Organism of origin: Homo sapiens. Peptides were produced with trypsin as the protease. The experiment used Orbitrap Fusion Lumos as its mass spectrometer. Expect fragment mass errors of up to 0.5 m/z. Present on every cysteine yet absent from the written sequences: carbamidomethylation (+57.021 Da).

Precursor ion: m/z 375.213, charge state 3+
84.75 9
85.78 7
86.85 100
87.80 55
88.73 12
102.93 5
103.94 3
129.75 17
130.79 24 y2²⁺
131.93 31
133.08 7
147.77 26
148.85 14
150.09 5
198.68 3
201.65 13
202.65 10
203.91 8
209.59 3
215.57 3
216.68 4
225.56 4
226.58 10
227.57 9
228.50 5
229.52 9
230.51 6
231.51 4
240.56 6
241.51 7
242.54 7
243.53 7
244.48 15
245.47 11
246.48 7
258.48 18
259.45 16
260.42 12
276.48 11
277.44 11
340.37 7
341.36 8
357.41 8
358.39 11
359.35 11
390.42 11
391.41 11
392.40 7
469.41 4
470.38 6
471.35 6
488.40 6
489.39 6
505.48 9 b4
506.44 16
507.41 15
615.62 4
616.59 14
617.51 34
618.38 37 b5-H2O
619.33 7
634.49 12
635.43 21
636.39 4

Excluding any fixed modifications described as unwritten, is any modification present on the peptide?
The answer is no.

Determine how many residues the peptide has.
It has 9 residues.

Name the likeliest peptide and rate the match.
1. MIFLMDLLK | 0.90

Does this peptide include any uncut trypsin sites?
No.